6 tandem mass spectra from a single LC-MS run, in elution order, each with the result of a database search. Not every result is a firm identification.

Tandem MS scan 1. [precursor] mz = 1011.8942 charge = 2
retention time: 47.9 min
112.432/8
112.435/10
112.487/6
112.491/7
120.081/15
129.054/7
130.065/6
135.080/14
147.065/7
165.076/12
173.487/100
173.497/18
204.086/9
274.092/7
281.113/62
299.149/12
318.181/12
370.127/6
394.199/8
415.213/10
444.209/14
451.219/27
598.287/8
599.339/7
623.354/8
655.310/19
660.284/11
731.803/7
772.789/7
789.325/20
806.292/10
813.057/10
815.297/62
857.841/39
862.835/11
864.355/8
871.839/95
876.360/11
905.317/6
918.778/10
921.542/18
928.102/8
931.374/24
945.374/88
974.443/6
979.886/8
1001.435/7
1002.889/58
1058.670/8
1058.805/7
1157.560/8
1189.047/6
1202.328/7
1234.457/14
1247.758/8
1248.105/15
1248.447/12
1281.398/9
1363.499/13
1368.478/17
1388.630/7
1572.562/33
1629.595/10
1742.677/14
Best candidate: [Carbamidomethyl]-KEESEESDDDM[Oxidation]GFGLFD
Posterior probability: 0.35
Also possible: K[Carbamidomethyl]EESEESDDDM[Oxidation]GFGLFD (prob. 0.30); another sequence or form (prob. 0.35)
These differ only in where the modification sits.
Peak labels (best match): 120.08 imm F, 281.11 y2, 318.18 int(FGL), 394.20 y3, 444.21 b3, 451.22 y4, 598.29 y5, 655.31 y6, 660.28 b5, 789.33 b6, 806.29 b14-18(2+), 815.30 b14(2+), 862.84 b15-18(2+), 871.84 b15(2+), 876.36 b7, 945.37 b16(2+), 1002.89 prec-18(2+), 1234.46 y11, 1363.50 y12, 1368.48 b11, 1572.56 b13, 1629.60 b14, 1742.68 b15

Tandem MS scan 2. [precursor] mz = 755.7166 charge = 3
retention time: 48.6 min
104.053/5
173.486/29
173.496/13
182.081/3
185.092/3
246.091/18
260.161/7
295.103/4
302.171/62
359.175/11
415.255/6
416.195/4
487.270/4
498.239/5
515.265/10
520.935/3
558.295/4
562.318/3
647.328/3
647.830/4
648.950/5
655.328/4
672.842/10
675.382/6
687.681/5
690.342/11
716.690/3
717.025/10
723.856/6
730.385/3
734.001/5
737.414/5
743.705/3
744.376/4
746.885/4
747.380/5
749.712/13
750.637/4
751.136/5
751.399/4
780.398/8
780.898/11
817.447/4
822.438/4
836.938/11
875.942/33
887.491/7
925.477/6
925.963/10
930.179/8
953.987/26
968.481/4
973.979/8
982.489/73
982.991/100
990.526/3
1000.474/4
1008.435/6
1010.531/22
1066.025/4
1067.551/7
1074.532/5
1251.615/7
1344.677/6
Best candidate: MNLGVGAYRDDNGKPYVLPSV
Posterior probability: 0.90
Also possible: -
Peak labels: 104.05 imm M, 185.09 int(PS), 246.09 b2, 302.17 y3, 359.18 b3, 415.26 y4, 416.20 b4, 487.27 a5, 498.24 b5-17, 515.27 b5, 730.39 y13(2+), 749.71 prec-18(3+), 875.94 y16(2+), 925.48 y17(2+), 953.99 y18(2+), 973.98 b18-17(2+), 982.49 b18(2+), 982.99 b18(2+) M+1, 1010.53 y19(2+), 1066.03 b20-17(2+), 1067.55 y20(2+), 1074.53 b20(2+)

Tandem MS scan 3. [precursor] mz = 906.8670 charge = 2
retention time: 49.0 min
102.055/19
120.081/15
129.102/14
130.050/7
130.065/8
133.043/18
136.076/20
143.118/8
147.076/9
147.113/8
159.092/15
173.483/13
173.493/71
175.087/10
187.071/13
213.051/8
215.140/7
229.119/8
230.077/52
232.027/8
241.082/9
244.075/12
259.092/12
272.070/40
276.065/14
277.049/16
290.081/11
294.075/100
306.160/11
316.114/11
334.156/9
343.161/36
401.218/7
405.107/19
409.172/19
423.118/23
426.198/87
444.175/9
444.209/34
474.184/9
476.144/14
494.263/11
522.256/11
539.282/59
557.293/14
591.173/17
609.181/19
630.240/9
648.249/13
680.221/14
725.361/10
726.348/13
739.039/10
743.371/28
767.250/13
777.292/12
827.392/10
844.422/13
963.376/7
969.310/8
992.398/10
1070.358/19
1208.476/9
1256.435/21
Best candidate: DNLTLWTSDSAGEEC[Carbamidomethyl]D
Posterior probability: 0.99
Also possible: -
Peak labels: 102.06 imm E, 133.04 imm C(cam), 159.09 imm W, 187.07 int(GE), 213.05 b2-17, 215.14 int(LT), 230.08 b2, 241.08 int(EE-18), 259.09 int(EE), 272.07 int(EC[Carbamidomethyl]-18), 276.07 y2-18, 290.08 int(EC[Carbamidomethyl]), 294.08 y2, 316.11 int(GEE), 343.16 b3, 401.22 int(TLW), 405.11 y3-18, 423.12 y3, 426.20 b4-18, 444.21 b4, 476.14 int(GEEC[Carbamidomethyl]), 539.28 b5-18, 557.29 b5, 591.17 y5-18, 609.18 y5, 680.22 y6, 725.36 b6-18, 726.35 b6-17, 743.37 b6, 767.25 y7, 827.39 b7-17, 844.42 b7, 969.31 y9, 1070.36 y10, 1256.44 y11

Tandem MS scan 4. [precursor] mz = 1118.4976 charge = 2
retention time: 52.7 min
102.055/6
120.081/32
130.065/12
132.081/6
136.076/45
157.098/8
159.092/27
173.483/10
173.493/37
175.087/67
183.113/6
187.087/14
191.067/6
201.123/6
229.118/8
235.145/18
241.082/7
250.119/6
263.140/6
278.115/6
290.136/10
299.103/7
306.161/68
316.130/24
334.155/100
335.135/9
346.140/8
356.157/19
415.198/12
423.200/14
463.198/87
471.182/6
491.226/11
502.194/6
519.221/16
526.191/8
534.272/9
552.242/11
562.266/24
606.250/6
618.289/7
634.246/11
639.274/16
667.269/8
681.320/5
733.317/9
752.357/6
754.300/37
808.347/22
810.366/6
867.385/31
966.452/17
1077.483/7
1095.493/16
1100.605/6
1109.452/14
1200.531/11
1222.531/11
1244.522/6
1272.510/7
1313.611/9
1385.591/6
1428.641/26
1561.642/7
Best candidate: FWEVISDEHGIDPSGNYVGD
Posterior probability: 0.90
Also possible: -
Peak labels: 102.06 imm E, 120.08 imm F, 136.08 imm Y, 157.10 int(VG), 159.09 imm W, 183.11 int(IS-18), 191.07 y2, 201.12 int(IS), 229.12 int(EV), 235.15 int(YV-28), 250.12 int(NY-28), 263.14 int(YV), 278.12 int(NY), 290.14 y3, 306.16 a2, 316.13 int(WE), 334.16 b2, 335.14 int(GNY), 356.16 int(PSGN), 415.20 int(WEV), 423.20 int(HGID), 463.20 b3, 519.22 int(PSGNY), 534.27 a4, 562.27 b4, 606.25 y6-18, 618.29 int(PSGNYV), 808.35 y8, 1200.53 b10, 1313.61 b11, 1428.64 b12, 1561.64 y15

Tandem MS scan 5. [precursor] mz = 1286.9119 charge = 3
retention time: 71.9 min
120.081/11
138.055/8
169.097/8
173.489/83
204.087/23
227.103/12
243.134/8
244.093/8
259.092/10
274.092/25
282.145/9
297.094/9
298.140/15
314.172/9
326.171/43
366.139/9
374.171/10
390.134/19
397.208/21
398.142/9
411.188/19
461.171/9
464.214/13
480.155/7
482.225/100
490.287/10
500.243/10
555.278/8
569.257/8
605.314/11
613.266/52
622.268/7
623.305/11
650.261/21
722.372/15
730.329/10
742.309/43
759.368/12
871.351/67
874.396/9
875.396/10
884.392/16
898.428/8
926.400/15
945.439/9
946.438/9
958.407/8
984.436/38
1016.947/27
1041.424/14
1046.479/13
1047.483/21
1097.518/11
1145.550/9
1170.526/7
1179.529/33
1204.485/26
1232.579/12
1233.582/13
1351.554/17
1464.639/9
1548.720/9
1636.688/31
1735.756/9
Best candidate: SLGQNPTEAELQDMINEVDADGNGTIDFPEFLTM[Oxidation]M
Posterior probability: 0.55
Also possible: another sequence or form (prob. 0.45)
Peak labels: 120.08 imm F, 297.09 y2, 398.14 y3, 500.24 b5, 884.39 y7, 898.43 b9

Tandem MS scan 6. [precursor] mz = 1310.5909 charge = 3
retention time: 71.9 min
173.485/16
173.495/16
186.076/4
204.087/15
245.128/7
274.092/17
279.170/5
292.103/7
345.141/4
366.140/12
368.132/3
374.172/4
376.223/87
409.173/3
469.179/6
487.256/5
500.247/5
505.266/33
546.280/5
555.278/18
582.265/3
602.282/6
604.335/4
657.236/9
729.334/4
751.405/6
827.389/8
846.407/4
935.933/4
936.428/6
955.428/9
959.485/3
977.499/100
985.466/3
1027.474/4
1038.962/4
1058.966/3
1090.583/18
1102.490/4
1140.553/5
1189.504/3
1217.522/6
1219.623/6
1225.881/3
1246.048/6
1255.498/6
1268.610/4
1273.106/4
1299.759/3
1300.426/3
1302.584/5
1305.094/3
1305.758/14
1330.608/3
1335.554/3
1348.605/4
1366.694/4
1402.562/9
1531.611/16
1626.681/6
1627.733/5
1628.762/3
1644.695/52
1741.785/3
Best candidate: SLGQNPTEAELQDMINEVDADGNGTIDFPEFLTM[Oxidation]MA
Posterior probability: 0.50
Also possible: SLGQNPTEAELQDMINEVDADGNGTIDFPEFLTMM[Oxidation]A (prob. 0.35)
These differ only in where the modification sits.
Peak labels (best match): 368.13 y3, 469.18 y4, 500.25 b5, 582.27 y5, 729.33 y6, 827.39 b8, 955.43 y8, 1027.47 b10, 1102.49 y9, 1140.55 b11, 1217.52 y10, 1268.61 b12, 1330.61 y11

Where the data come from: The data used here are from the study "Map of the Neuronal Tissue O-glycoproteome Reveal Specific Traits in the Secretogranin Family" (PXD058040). Source organism: Homo sapiens. Serum-free conditioned medium was reduced, alkylated and trypsin-digested. GAG-glycopeptides were enriched by SAX, desalted, and depolymerised with chondroitinase ABC and/or heparinase II/III. Samples were run by nanoLC C18 on an Orbitrap Fusion in positive mode with stepped-energy HCD (20–40%). The protease here was trypsin. Acquisition details: instrument Orbitrap Fusion, fragmentation HCD.